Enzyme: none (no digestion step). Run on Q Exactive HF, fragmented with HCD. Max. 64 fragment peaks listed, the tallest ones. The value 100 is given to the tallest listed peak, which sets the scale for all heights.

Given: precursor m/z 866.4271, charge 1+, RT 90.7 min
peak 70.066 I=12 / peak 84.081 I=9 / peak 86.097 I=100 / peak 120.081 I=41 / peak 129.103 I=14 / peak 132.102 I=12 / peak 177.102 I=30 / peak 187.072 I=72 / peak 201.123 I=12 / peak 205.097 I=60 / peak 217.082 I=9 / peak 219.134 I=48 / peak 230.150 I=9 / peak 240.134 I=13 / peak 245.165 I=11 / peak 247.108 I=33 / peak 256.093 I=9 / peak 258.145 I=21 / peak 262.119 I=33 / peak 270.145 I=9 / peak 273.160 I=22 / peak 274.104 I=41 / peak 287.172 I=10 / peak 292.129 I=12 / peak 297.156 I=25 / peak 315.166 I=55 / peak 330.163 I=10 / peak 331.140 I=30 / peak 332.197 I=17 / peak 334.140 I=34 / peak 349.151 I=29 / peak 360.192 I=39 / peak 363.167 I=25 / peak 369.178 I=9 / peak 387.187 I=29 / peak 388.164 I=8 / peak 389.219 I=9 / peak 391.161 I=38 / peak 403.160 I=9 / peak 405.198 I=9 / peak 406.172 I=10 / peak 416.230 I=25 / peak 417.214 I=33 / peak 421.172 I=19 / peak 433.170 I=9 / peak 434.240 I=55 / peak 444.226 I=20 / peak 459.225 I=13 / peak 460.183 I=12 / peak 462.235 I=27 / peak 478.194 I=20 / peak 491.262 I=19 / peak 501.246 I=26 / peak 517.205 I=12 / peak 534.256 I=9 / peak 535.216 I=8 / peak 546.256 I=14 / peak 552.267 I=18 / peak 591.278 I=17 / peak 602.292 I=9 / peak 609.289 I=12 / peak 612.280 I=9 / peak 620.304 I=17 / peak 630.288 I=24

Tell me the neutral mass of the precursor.
The m/z less the proton mass (1.00728), all multiplied by 1, is 865.420 Da.

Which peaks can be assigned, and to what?
- 132.102: y_1 +L
- 219.134: y_2 +S
- 405.198: y_4 +GE
- 552.267: y_5 +F
- 609.289: y_6 +G
- 258.145: b_3 +SGI
- 315.166: b_4 +G
- 462.235: b_5 +F
- 201.123: y_2-18
- 387.187: y_4-18
- 534.256: y_5-18
- 591.278: y_6-18
- 297.156: b_4-18
- 444.226: b_5-18
- 501.246: b_6-18
- 630.288: b_7-18
- 230.150: a_3
- 287.172: a_4
- 434.240: a_5
- 256.093: internal GES-18
- 262.119: internal GFG
- 274.104: internal GES
- 334.140: internal FGE
- 391.161: internal GFGE
- 421.172: internal FGES
- 86.097: L/I immonium
- 120.081: F immonium

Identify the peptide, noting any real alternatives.
SGIGFGESL
Confidence: high, 99%

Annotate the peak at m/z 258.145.
m/z 258.145 is assigned as b_3, that is, the first 3 residues (SGI), charge 1+.

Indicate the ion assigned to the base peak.
The ion L/I immonium accounts for m/z 86.097: the immonium ion of leucine or isoleucine.